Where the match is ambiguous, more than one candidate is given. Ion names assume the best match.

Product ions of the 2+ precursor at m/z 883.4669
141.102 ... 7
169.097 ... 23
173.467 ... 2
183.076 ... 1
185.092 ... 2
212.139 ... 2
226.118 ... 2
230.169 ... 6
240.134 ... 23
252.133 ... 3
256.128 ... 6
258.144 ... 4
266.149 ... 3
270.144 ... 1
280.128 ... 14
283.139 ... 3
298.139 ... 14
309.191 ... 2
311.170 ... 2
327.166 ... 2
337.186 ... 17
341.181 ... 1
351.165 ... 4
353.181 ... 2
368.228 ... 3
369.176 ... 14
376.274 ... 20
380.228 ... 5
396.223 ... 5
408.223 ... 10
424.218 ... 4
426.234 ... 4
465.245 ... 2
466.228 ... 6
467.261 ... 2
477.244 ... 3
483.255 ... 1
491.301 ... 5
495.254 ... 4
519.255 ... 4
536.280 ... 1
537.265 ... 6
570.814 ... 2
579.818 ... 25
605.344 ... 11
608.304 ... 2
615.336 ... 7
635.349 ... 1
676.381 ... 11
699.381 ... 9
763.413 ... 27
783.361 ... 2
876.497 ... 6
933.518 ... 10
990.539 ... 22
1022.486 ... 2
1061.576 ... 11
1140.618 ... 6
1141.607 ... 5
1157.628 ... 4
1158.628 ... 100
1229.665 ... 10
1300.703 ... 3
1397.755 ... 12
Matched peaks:
- y1 +K(tmt), 376.274
- y2 +D, 491.301
- y3 +N, 605.344
- y4 +A, 676.381
- y5 +S, 763.413
- y6 +L, 876.497
- y7 +G, 933.518
- y8 +G, 990.539
- y9 +A, 1061.576
- y10 +P, 1158.628
- y10^2, 579.818
- y11 +A, 1229.665
- y11^2, 615.336
- y12 +A, 1300.703
- y13 +P, 1397.755
- y13^2, 699.381
- b3 +(ac)-ASP, 298.139
- b4 +A, 369.176
- b5 +P, 466.228
- b6 +A, 537.265
- b7 +A, 608.304
- y10-H2O, 1140.618
- y10-NH3, 1141.607
- y10-H2O^2, 570.814
- b2-H2O, 183.076
- b3-H2O, 280.128
- b4-H2O, 351.165
- b6-H2O, 519.255
- a3, 270.144
- a4, 341.181
- int(PA-CO), 141.102
- int(PA), 169.097
- int(SP), 185.092
- int(PAG), 226.118
- int(APA), 240.134
- int(SPA), 256.128
- int(GLS), 258.144
- int(PAP), 266.149
- int(PAGG), 283.139
- int(APAA), 311.170
- int(PAPA), 337.186
- int(SPAP), 353.181
- int(PAGGL), 396.223
- int(PAPAA), 408.223
- int(PAAPAG), 465.245
- int(PAGGLS), 483.255
- intact tag, 230.169
Interpretation: (ac)-ASPAPAAPAGGLSANDK(tmt) (prob. 99%)
PTMs: acetylation on the N-terminus and a TMT 6/10/11-plex tag on K17; Calculated monoisotopic mass: 1764.9209 Da; Mass error: -0.9 ppm; Share of listed intensity explained: 91%; Bonds covered: 14 of 16; From protein: ATP citrate synthase (CTHT_0015950, G0S246); Protein positions: 2-18; Neutral mass: 1764.919 Da; Residues the ladder does not order: A1-P3

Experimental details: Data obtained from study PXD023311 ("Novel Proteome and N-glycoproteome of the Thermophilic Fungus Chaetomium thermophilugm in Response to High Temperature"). In terms of species, the sample is from Thermochaetoides thermophila. Sample details: strain: CGMCC 3.17990; material: mycelium; medium: CCM medium; time: 3 days growth; temperature: 30, 50 and 55 °C mixed in one TMT set; fraction: 8. The protease used was trypsin. Tandem mass spectra were obtained on Q Exactive Plus by means of HCD fragmentation.